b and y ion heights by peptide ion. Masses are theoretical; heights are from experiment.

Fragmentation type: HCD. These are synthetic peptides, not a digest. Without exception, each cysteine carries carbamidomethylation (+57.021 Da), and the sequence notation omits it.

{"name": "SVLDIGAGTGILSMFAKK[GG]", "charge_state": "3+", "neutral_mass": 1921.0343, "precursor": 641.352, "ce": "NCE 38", "mz": [131.081, 187.108, 261.156, 300.192, 389.251, 415.219, 460.288, 528.303, 585.324, 607.356, 656.361, 669.366, 713.383, 738.397, 825.429, 871.452, 938.513, 984.536, 1051.597, 1108.618, 1209.666, 1266.688, 1337.725, 1394.746], "intensity": [4.0, 100.0, 48.0, 15.0, 98.0, 39.0, 61.0, 7.0, 5.0, 76.0, 4.0, 2.0, 6.0, 47.0, 95.0, 8.0, 63.0, 3.0, 8.0, 19.0, 9.0, 13.0, 4.0, 7.0], "ann": ["y1^2", "b2", "y1", "b3", "y2", "b4", "y3", "b5", "b6", "y4", "b7", "y12^2", "b8", "y5", "y6", "b10", "y7", "b11", "y8", "y9", "y10", "y11", "y12", "y13"]}

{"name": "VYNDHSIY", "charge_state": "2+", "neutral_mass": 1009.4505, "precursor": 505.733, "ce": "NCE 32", "mz": [182.081, 263.139, 295.165, 315.138, 358.654, 377.182, 519.256, 629.268, 634.283, 716.300, 748.326, 829.384, 911.389], "intensity": [100.0, 34.0, 7.0, 9.0, 12.0, 5.0, 35.0, 25.0, 16.0, 59.0, 87.0, 23.0, 86.0], "ann": ["y1", "b2", "y2", "b5^2", "b6^2", "b3", "y4", "b5", "y5", "b6", "y6", "b7", "y7"]}

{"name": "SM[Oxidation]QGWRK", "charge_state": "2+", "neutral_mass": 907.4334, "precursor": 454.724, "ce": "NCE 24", "mz": [147.113, 235.075, 303.214, 337.690, 363.133, 381.671, 411.208, 420.155, 489.293, 546.315, 606.234, 674.373, 762.335], "intensity": [13.0, 37.0, 8.0, 13.0, 8.0, 4.0, 24.0, 3.0, 7.0, 53.0, 2.0, 100.0, 8.0], "ann": ["y1", "b2", "y2", "y5^2", "b3", "b6^2", "y6^2", "b4", "y3", "y4", "b5", "y5", "b6"]}

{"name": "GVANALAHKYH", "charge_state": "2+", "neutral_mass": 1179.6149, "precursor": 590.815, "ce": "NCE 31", "mz": [156.077, 157.097, 228.134, 319.140, 413.214, 447.235, 477.251, 512.770, 513.280, 526.298, 584.294, 655.331, 734.394, 768.415, 839.452, 862.489, 953.495, 1024.532, 1025.553], "intensity": [100.0, 43.0, 18.0, 29.0, 12.0, 26.0, 20.0, 46.0, 26.0, 9.0, 34.0, 41.0, 9.0, 29.0, 24.0, 12.0, 16.0, 24.0, 27.0], "ann": ["y1", "b2", "b3", "y2", "b5", "y3", "y8^2", "y9^2", "b10^2", "b6", "y4", "y5", "b8", "y6", "y7", "b9", "y8", "y9", "b10"]}

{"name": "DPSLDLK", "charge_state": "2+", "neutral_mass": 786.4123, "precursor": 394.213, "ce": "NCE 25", "mz": [147.113, 213.087, 260.197, 288.174, 300.119, 336.700, 375.224, 413.203, 488.308, 528.230, 575.340, 641.314, 672.393], "intensity": [24.0, 27.0, 91.0, 2.0, 12.0, 79.0, 24.0, 24.0, 19.0, 19.0, 100.0, 1.0, 10.0], "ann": ["y1", "b2", "y2", "y5^2", "b3", "y6^2", "y3", "b4", "y4", "b5", "y5", "b6", "y6"]}

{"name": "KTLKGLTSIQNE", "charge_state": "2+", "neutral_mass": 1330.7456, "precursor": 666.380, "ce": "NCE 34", "mz": [148.060, 230.150, 262.103, 343.234, 390.162, 415.261, 471.329, 471.803, 528.350, 535.832, 592.854, 602.333, 641.434, 742.482, 829.514, 861.431, 942.598, 1070.657], "intensity": [100.0, 12.8, 95.7, 23.4, 59.6, 10.6, 40.4, 12.8, 6.4, 12.8, 12.8, 14.9, 23.4, 29.8, 59.6, 6.4, 78.8, 46.8], "ann": ["y1", "b2", "y2", "b3", "y3", "b8^2", "b4", "b9^2", "b5", "b10^2", "b11^2", "y11^2", "b6", "b7", "b8", "y8", "b9", "b10"]}

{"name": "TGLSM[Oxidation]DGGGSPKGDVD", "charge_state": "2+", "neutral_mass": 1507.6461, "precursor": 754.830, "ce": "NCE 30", "mz": [134.045, 159.076, 233.113, 272.160, 359.193, 506.228, 533.257, 575.738, 581.264, 619.254, 621.255, 630.309, 638.777, 675.796, 678.276, 688.312, 704.306, 717.341, 735.298, 774.363, 792.319, 831.384, 879.351, 888.406, 1003.433, 1150.468, 1161.521, 1237.500, 1276.547], "intensity": [4.0, 22.0, 20.0, 36.0, 26.0, 13.0, 9.0, 16.0, 6.0, 39.0, 26.0, 100.0, 49.0, 16.0, 3.0, 19.0, 4.0, 19.0, 3.0, 23.0, 3.0, 30.0, 16.0, 63.0, 88.0, 32.0, 2.0, 43.0, 8.0], "ann": ["y1", "b2", "y2", "b3", "b4", "b5", "y5", "y12^2", "b13^2", "y13^2", "b6", "y6", "b14^2", "y14^2", "b7", "b15^2", "y15^2", "y7", "b8", "y8", "b9", "y9", "b10", "y10", "y11", "y12", "b13", "y13", "b14"]}

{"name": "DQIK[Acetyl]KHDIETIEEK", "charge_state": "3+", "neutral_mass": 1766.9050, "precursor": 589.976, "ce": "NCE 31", "mz": [147.113, 244.093, 276.155, 357.177, 396.722, 405.198, 431.232, 454.235, 510.777, 518.282, 557.275, 575.299, 619.330, 621.322, 625.822, 682.364, 706.375, 746.886, 748.372, 762.917, 811.407, 861.456, 907.463, 976.483, 1113.542, 1241.637], "intensity": [33.0, 78.0, 44.0, 11.0, 5.0, 14.0, 4.0, 41.0, 10.0, 6.0, 29.0, 13.0, 26.0, 21.0, 17.0, 12.0, 93.0, 23.0, 28.0, 100.0, 6.0, 28.0, 6.0, 18.0, 28.0, 4.0], "ann": ["y1", "b2", "y2", "b3", "b6^2", "y3", "y7^2", "b7^2", "b8^2", "y4", "y9^2", "b9^2", "y5", "y10^2", "b10^2", "b11^2", "y11^2", "b12^2", "y6", "y12^2", "b13^2", "y7", "b7", "y8", "y9", "y10"]}